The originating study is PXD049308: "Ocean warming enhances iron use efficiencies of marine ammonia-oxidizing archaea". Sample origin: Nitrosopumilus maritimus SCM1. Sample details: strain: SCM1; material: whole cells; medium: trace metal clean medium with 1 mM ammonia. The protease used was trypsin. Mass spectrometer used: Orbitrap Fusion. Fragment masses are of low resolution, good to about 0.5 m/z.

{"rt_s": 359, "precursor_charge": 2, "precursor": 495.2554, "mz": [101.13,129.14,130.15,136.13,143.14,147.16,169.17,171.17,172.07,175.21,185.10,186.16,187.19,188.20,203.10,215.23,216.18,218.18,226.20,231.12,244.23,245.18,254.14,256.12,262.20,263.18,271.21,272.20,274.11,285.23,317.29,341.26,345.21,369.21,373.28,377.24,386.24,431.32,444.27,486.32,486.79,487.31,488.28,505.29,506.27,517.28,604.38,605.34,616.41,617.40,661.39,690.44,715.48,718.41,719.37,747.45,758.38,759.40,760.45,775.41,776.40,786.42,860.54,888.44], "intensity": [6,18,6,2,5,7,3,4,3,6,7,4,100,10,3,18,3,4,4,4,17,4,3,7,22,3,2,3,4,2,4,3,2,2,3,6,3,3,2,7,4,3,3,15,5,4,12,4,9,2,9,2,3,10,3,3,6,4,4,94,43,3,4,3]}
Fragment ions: y1 = 175.21; y2 = 262.20; y3 = 377.24; y4 = 505.29; y5 = 604.38; y6 = 718.41; y7 = 775.41; y8 = 888.44; b2 = 215.23; b3 = 272.20; b4 = 386.24; y7-NH3 = 758.38; b3-H2O = 254.14; b4-NH3 = 369.21; a2 = 187.19; a3 or y2-H2O = 244.23; y4 isotope = 506.27; y5 isotope = 605.34; y6 isotope = 719.37; y7-NH3 isotope = 759.40; y7 isotope = 776.40
Best match: TLGNVQDSR
Confidence: very high
PTMs: none | Molecular formula: C39H68N14O16 | Calculated monoisotopic mass: 988.4938 Da | Bonds covered: 8 of 8 | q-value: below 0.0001 | Protein's organism: Nitrosopumilus maritimus | Neutral mass: 988.496 Da | Order taken from the database: none